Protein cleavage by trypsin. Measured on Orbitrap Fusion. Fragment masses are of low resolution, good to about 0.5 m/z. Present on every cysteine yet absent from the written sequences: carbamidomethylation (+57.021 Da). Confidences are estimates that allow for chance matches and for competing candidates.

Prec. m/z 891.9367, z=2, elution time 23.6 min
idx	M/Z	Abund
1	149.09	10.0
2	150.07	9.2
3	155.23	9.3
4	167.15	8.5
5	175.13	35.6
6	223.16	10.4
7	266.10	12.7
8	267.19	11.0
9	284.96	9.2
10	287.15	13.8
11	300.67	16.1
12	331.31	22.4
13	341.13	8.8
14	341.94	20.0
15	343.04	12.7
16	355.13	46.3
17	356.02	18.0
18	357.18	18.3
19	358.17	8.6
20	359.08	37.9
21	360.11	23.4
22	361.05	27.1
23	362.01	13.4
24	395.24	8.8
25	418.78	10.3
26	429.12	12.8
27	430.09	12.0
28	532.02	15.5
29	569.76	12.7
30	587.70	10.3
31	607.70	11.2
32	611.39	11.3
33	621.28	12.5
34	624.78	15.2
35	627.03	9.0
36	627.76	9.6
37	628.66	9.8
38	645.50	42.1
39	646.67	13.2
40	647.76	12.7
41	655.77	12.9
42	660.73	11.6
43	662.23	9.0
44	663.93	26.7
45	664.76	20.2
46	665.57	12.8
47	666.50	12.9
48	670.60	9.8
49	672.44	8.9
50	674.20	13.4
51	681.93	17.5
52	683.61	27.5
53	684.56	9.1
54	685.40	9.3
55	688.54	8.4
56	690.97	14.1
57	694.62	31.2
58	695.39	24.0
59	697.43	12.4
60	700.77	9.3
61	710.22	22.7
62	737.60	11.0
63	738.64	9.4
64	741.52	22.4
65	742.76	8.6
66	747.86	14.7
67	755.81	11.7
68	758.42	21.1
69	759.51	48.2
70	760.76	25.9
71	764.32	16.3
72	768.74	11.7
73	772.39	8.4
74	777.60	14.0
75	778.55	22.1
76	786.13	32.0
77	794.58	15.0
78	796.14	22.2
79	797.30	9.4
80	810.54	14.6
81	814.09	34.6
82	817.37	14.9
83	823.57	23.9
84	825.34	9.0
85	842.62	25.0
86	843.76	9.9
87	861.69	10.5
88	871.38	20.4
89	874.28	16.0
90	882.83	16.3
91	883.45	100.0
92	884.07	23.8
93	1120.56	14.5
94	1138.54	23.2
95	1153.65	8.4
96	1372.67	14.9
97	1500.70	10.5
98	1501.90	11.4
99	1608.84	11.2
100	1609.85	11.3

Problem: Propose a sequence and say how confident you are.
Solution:
- HKEHISAYGEGNERR (0.99)

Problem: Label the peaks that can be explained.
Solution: y1 175.13; y2 331.31; y7 817.37; y10 1138.54; y12++ 694.62; y13++ 759.51; y14++ 823.57; b2 266.10; b3 395.24; b5 645.50; b14 1608.84; y10-H2O 1120.56; b5 M+1 646.67; b14 M+1 1609.85

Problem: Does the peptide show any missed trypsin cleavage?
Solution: 2: after K2 and R14.

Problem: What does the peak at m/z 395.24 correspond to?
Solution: The peak at m/z 395.24 belongs to b3, i.e. the first 3 residues (HKE), charge 1+.

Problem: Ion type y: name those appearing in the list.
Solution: y1, y2, y7, y10, y12, y13 and y14.

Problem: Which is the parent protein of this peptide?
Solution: Glutamine synthetase, chloroplastic/mitochondrial (GLN2, Q43127), residues 335 to 349 (other genes whose proteins hold it: 6).